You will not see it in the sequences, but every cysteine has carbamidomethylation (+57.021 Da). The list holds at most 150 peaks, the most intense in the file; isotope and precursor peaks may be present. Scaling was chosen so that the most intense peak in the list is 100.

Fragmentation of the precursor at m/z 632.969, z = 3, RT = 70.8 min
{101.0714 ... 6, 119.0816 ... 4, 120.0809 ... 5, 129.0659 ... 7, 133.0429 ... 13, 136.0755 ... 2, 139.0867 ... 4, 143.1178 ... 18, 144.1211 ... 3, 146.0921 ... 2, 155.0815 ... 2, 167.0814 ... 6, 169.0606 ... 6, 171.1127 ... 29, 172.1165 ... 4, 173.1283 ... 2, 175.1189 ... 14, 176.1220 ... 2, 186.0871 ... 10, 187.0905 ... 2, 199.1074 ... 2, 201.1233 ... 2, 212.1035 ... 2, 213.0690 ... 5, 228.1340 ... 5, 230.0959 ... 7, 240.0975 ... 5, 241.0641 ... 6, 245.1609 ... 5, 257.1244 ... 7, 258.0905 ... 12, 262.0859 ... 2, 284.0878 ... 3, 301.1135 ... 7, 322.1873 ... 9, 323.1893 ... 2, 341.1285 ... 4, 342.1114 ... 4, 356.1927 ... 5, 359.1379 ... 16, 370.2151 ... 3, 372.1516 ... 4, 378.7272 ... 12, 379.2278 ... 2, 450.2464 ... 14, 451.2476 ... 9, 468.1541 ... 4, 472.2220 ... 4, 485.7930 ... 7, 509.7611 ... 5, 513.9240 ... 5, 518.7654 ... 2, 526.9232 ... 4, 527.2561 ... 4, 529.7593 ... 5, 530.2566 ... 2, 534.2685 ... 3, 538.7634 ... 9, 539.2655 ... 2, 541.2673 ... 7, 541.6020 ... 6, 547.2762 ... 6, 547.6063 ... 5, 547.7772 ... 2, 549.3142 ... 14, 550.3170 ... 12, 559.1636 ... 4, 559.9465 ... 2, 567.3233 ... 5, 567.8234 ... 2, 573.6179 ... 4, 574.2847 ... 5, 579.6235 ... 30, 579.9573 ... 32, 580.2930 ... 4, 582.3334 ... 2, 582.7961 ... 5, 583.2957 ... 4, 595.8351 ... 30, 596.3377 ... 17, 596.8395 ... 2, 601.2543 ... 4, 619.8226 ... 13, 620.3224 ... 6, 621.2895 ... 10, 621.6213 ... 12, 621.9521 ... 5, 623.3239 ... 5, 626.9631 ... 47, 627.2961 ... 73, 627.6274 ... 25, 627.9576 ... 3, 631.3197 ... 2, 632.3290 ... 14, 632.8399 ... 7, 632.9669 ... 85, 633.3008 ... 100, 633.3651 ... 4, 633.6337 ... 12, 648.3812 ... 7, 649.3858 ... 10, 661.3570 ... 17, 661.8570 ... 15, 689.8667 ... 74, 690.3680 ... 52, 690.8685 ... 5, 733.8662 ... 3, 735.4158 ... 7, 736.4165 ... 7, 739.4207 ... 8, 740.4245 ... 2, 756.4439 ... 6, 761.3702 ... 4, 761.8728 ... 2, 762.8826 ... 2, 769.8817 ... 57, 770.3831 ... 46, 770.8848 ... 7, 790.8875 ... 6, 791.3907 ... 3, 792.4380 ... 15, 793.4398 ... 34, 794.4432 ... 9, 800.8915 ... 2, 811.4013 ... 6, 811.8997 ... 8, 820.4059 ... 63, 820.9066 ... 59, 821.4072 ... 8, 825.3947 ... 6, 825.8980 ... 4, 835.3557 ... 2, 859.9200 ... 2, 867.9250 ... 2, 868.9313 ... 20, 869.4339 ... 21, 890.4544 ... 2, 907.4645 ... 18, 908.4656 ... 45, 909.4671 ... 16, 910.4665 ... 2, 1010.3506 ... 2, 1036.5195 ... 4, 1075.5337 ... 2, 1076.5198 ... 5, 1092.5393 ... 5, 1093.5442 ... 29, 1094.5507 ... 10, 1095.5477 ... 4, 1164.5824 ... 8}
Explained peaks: 175.12: y1; 756.44: y6; 378.73: y6++; 485.79: y8++; 567.32: y9++; 595.84: y10++; 661.36: y11++; 689.87: y12++; 769.88: y13++; 820.41: y14++; 547.28: y14+++; 868.93: y15++; 579.62: y15+++; 258.09: b2; 359.14: b3; 739.42: y6-NH3; 370.22: y6-NH3++; 761.37: y13-NH3++; 811.40: y14-H2O++; 811.90: y14-NH3++; 859.92: y15-H2O++; 341.13: b3-H2O; 1010.35: b9-H2O; 133.04: a1; 230.10: a2; 626.96: prec-H2O+++; 627.30: prec-NH3+++; 632.97: prec+++; 171.11: internal PT-CO; 173.13: internal SL-CO; 199.11: internal PT; 201.12: internal SL; 262.09: internal TC; 582.33: internal PQSLR; 101.07: Q immonium; 136.08: Y immonium; 172.12: internal PT-CO isotope; 176.12: y1 isotope; 379.23: y6++ isotope; 547.61: y14+++ isotope; 567.82: y9++ isotope; 579.96: y15+++ isotope; 580.29: y15+++ 2nd isotope; 596.34: y10++ isotope; 596.84: y10++ 2nd isotope; 627.63: prec-NH3+++ isotope; 627.96: prec-NH3+++ 2nd isotope; 633.30: prec+++ isotope; 633.63: prec+++ 2nd isotope; 661.86: y11++ isotope; 690.37: y12++ isotope; 690.87: y12++ 2nd isotope; 740.42: y6-NH3 isotope; 761.87: y13-NH3++ isotope; 770.38: y13++ isotope; 770.88: y13++ 2nd isotope; 820.91: y14++ isotope; 821.41: y14++ 2nd isotope; 869.43: y15++ isotope
Call: CPTCGMGYTLPQSLRR, probability 99%
Chemical formula: C78H129N25O24S3
Backbone bonds with an ion: 10 of 15
Protein match: Zinc finger protein 408 (ZNF408, Q9H9D4)
Position in protein: 609-624
Species: Homo sapiens
Measured neutral mass: 1895.885 Da

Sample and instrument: The origin of the sample is Homo sapiens. Sample conditions: strain: U2OS; material: cells; method: Q Exactive HF. Enzyme used for proteolysis: trypsin. Fragmentation by HCD.